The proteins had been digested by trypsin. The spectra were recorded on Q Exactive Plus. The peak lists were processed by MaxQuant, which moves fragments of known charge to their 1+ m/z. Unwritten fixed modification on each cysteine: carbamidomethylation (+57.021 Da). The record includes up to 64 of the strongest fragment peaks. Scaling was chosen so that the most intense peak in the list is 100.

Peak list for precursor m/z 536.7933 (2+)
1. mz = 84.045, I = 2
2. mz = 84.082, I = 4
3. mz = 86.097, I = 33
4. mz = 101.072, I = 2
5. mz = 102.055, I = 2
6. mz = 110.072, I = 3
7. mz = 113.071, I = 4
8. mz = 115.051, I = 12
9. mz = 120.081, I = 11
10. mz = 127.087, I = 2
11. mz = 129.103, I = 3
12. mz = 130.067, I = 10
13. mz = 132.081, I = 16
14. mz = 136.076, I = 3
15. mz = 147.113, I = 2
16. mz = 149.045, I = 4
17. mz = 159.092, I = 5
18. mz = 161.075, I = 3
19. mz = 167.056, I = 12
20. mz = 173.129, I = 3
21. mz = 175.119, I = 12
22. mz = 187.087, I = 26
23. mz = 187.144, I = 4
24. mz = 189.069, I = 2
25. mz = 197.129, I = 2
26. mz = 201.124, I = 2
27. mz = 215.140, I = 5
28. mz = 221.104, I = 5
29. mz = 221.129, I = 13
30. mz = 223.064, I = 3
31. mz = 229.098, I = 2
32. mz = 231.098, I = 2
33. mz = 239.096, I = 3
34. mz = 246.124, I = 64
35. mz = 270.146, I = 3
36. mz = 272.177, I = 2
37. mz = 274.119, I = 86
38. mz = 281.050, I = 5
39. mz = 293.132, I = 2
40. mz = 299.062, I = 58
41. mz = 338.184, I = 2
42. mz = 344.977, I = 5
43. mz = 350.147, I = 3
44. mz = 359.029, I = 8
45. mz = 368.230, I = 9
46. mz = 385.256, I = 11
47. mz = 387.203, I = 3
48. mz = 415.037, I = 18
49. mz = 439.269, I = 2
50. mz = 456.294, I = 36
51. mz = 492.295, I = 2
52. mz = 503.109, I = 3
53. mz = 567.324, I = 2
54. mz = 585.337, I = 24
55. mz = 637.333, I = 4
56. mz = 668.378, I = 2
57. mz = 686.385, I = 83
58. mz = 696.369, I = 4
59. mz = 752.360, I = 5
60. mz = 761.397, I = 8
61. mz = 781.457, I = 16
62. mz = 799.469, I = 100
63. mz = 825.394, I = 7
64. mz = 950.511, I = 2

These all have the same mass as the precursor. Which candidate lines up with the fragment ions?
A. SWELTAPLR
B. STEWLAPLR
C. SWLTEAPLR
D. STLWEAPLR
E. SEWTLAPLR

C - SWLTEAPLR. Matched b and y fragment ions: 5 for A, 3 for B, 8 for C, 4 for D and 3 for E.

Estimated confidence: 99%
Fragment matches:
| m/z | ion |
|---|---|
| 175.119 | y_1 |
| 385.256 | y_3 |
| 456.294 | y_4 |
| 585.337 | y_5 |
| 686.385 | y_6 |
| 799.469 | y_7 |
| 274.119 | b_2 |
| 387.203 | b_3 |
| 368.230 | y_3-NH3 |
| 439.269 | y_4-NH3 |
| 567.324 | y_5-H2O |
| 668.378 | y_6-H2O |
| 781.457 | y_7-H2O |
| 246.124 | a_2 |
| 187.144 | int. LT-CO |
| 197.129 | int. LT-H2O |
| 215.140 | int. LT |
| 231.098 | int. TE |
| 84.045 | Imm-E-H2O |
| 86.097 | Imm-L/I |
| 102.055 | Imm-E |
| 159.092 | Imm-W |